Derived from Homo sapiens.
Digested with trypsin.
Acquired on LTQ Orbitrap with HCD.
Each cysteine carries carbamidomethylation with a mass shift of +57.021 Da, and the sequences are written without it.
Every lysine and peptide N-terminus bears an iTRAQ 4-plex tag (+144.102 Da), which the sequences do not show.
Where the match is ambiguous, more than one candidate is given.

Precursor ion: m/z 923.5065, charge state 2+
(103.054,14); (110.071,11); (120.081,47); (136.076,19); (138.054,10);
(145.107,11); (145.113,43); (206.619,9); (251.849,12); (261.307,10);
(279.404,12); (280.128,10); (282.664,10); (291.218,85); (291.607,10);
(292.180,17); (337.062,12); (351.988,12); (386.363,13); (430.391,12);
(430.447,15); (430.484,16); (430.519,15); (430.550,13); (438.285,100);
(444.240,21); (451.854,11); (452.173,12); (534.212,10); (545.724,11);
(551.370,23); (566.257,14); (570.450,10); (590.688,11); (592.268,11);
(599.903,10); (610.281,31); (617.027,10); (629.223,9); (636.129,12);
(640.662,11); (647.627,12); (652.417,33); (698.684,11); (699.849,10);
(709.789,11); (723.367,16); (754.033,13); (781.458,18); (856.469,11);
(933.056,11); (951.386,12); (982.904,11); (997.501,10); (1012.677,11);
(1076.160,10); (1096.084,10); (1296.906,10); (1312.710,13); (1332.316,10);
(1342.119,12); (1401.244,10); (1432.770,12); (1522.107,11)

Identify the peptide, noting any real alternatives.
FCTGLTQIETLFK
Certainty: 0.99

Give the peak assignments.
y1 = 291.218; y2 = 438.285; y3 = 551.370; y4 = 652.417; y5 = 781.458; b1 = 292.180; b4 = 610.281; b5 = 723.367; b4-H2O = 592.268; F immonium = 120.081

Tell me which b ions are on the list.
b1, b4 and b5.

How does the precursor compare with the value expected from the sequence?
Calculated m/z: 923.5048; error: +1.9 ppm.

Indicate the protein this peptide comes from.
Creatine kinase B-type (CKB, P12277), residues 253 to 265.